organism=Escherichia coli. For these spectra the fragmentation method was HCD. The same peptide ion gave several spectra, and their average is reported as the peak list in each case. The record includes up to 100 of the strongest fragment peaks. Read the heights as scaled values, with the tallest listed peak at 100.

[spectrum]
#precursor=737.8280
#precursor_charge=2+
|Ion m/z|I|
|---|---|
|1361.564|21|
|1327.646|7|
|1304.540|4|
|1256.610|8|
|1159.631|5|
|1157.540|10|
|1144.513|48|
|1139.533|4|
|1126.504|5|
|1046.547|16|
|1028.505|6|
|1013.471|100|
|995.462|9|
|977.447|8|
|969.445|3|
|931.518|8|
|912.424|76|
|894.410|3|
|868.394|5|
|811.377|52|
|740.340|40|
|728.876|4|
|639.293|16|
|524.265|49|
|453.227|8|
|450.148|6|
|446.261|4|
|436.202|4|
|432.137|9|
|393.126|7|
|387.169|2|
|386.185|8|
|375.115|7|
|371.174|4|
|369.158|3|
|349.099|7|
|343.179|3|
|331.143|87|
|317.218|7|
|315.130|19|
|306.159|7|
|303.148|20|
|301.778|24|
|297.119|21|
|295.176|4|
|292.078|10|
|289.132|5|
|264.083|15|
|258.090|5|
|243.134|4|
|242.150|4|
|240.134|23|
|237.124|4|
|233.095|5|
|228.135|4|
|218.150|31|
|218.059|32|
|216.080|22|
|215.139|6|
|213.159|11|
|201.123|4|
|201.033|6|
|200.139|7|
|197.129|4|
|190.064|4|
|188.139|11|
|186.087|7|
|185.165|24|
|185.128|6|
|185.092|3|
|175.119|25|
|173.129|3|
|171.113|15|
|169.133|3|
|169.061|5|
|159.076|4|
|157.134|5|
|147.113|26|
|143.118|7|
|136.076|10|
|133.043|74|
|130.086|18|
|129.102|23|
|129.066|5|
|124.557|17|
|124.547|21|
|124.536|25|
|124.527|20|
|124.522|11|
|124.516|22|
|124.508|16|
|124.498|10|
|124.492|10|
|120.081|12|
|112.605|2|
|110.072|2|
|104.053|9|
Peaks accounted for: 175.119 y(1) +R | 306.159 y(2) +M | 453.227 y(3) +F | 524.265 y(4) +A | 639.293 y(5) +D | 740.340 y(6) +T | 811.377 y(7) +A | 912.424 y(8) +T | 1013.471 y(9) +T | 1144.513 y(10) +M | 1304.540 y(11) +C(cam) | 1361.564 y(12) +G | 171.113 b(2) +IG | 331.143 b(3) +C(cam) | 289.132 y(2)-NH3 | 436.202 y(3)-NH3 | 894.410 y(8)-H2O | 995.462 y(9)-H2O | 1126.504 y(10)-H2O | 143.118 a(2) | 303.148 a(3) | 190.064 GC(cam)-CO internal | 218.059 GC(cam) internal | 233.095 MT internal | 264.083 C(cam)M-CO internal | 292.078 C(cam)M internal | 349.099 GC(cam)M internal | 375.115 C(cam)MT-H2O internal | 393.126 C(cam)MT internal | 450.148 GC(cam)MT internal | 104.053 Imm-M | 120.081 Imm-F | 133.043 Imm-C(cam)
Top hit: IGC(cam)MTTATDAFMR
Confidence in the match: 99%
PTMs: carbamidomethylation on C3 | Matched intensity: 56% | Bond coverage: 12 of 12 | Protein match: Enterobactin synthase component B (entB, P0ADI4) | Position in protein: 155-167 | Taxon: Escherichia coli | Order not fixed by the main ion series: none